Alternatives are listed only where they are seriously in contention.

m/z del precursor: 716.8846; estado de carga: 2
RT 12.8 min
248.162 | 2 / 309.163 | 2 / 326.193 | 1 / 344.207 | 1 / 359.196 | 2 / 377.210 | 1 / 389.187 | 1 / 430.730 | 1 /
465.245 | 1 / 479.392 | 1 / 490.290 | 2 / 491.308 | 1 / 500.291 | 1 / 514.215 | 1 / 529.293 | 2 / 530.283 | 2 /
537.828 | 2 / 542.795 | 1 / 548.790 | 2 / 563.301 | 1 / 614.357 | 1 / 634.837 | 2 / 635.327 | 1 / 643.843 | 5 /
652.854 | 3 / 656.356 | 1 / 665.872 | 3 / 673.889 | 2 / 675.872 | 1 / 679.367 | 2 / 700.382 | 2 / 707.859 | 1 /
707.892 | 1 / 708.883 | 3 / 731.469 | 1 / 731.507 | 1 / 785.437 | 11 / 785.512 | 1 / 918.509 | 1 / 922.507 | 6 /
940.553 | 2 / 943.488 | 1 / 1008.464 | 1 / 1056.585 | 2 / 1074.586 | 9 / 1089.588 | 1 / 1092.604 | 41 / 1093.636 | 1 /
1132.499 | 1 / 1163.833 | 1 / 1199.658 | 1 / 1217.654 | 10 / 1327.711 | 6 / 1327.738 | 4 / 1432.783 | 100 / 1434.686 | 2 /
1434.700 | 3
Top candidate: SKGANEDKLIETK (90%)
PTMs: none | Chemical formula: C60H105N17O23 | Mass error: -1.6 ppm | Cleavages seen: 7 of 12 | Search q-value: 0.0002 | Residues the ladder does not order: S1-K2, G3-A4, N5-D7, K8-L9
Marked peaks:
248.162 y2
359.196 y3-H2O
377.210 y3
490.290 y4
634.837 b12-H2O++
635.327 b12-NH3++
643.843 b12++
707.892 precursor-H2O++
731.469 y6
943.488 b9
1056.585 b10
1089.588 y9
1199.658 y11-H2O
1217.654 y11
1327.711 y12-H2O
1432.783 precursor

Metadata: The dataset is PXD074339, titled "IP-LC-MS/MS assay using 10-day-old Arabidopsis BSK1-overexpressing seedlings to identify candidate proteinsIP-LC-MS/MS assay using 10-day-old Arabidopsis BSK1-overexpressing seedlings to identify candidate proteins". Taxon: Arabidopsis thaliana. The study seeks proteins that interact with the kinase BSK1 in Arabidopsis. Sample conditions: material: seedlings; time: 10 days; extract: anti-GFP immunoprecipitation. enzyme=trypsin. Instrument = timsTOF Pro; fragmentation = CID.